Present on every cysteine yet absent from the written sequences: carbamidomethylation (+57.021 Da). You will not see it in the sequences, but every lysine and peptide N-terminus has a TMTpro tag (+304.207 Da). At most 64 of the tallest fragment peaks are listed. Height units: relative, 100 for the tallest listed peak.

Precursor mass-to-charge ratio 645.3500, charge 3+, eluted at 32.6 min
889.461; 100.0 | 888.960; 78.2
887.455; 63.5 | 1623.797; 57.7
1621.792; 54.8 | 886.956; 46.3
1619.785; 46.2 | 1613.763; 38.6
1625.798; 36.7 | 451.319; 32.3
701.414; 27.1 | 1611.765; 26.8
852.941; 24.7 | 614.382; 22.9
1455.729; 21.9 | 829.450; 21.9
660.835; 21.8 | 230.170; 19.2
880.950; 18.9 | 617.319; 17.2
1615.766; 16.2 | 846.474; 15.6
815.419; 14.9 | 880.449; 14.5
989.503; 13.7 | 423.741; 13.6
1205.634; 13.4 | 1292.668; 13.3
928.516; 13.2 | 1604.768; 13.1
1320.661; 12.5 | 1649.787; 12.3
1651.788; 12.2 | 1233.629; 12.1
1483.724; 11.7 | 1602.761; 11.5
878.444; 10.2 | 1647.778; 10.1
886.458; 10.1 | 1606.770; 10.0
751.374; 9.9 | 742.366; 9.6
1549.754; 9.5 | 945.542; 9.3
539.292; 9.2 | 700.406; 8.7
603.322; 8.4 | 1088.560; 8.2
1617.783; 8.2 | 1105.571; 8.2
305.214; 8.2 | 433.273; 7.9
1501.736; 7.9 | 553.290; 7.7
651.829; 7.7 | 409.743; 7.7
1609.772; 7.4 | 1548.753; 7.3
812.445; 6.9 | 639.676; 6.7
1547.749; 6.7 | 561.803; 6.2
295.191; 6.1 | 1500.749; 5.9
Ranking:
1. QRQEVCQSYK [0.99]
PTMs: only the fixed ones
Molecular formula: C70[13C]14H138N20[15N]4O25S
Precursor mass error: -2.8 ppm
Intensity explained: 30%
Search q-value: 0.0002
Protein: Annexin A6 (ANXA6, P08133)
Position in protein: 54-63
Observed mass: 1933.028 Da
Order not shown by the fragments: Q3-E4
Matched peaks: y1+ (451.319), y3+ (701.414), y2+ (614.382), a9+ (1455.729), b4-NH3+ (829.450), b8++ (660.835), b7++ (617.319), b4+ (846.474), y5+ (989.503), b4++ (423.741), a7+ (1205.634), a8+ (1292.668), b5-NH3+ (928.516), b8+ (1320.661), b7+ (1233.629), b9+ (1483.724), b9++ (742.366), b5+ (945.542), b3-NH3+ (700.406), b6+ (1105.571), cleaved tag (305.214), b1+ (433.273), b6++ (553.290), b8-H2O++ (651.829), y4-NH3+ (812.445), prec-NH3+++ (639.676), b2++ (295.191)

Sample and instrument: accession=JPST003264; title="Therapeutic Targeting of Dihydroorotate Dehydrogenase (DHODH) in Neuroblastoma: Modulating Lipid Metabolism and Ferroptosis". This sample is of Homo sapiens origin. Conditions of this sample: strain: SK-N-BE(2)C; material: cells; medium: DMEM with 10% fetal bovine serum; mixed conditions: Regorafenib vs DMSO vehicle, DHODH shRNA knockdown vs LacZ control; fraction: fraction 7. Digestion of the proteins employed trypsin. The peptide ions were fragmented by HCD; the mass spectrometer was Orbitrap Fusion Lumos.